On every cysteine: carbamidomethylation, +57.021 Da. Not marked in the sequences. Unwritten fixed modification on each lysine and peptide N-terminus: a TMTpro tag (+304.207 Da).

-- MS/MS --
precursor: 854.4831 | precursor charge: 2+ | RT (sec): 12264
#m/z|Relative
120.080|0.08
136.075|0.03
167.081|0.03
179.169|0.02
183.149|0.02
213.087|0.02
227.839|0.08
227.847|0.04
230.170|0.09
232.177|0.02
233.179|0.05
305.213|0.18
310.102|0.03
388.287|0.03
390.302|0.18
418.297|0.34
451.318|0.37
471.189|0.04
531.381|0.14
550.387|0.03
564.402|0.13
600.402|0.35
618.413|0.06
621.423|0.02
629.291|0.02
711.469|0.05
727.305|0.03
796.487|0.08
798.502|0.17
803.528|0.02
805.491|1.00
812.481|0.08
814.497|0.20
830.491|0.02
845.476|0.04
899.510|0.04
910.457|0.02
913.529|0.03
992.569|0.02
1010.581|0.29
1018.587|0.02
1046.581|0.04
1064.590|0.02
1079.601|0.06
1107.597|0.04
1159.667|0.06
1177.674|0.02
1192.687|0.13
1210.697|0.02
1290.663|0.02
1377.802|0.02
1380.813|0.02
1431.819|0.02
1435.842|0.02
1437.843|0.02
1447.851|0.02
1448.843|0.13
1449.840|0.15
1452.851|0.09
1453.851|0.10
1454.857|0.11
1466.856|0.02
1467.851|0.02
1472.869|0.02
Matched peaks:
- 451.318: y1+
- 564.402: y2+
- 711.469: y3+
- 798.502: y4+
- 913.529: y5+
- 1010.581: y6+
- 1290.663: y8+
- 418.297: b1+
- 531.381: b2+
- 910.457: b5+
- 992.569: y6-H2O+
- 1079.601: y7-H3PO4+
- 1192.687: y8-H3PO4+
- 600.402: b3-H3PO4+
- 812.481: b5-H3PO4+
- 899.510: b6-H3PO4+
- 1046.581: b7-H3PO4+
- 1159.667: b8-H3PO4+
- 390.302: a1+
- 805.491: precursor-H3PO4++
- 845.476: precursor-H2O++
- 213.087: internal PD
- 120.080: Imm-F
- 305.213: whole tag
Interpretation: ILS(ph)PDSFIK (99%)
Theoretical neutral mass: 1706.9505 Da
Precursor error: +0.7 ppm
Intensity explained: 67%
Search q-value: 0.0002
Taxon: Homo sapiens
Precursor neutral mass: 1706.952 Da

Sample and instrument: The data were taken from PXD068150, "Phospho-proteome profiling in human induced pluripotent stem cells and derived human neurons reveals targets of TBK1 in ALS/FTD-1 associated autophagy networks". The sample analysed here came from Homo sapiens. Sample conditions: method: TMTpro 18-plex, Orbitrap HCD MS2. Digestion was done with trypsin. Fragmentation method: HCD.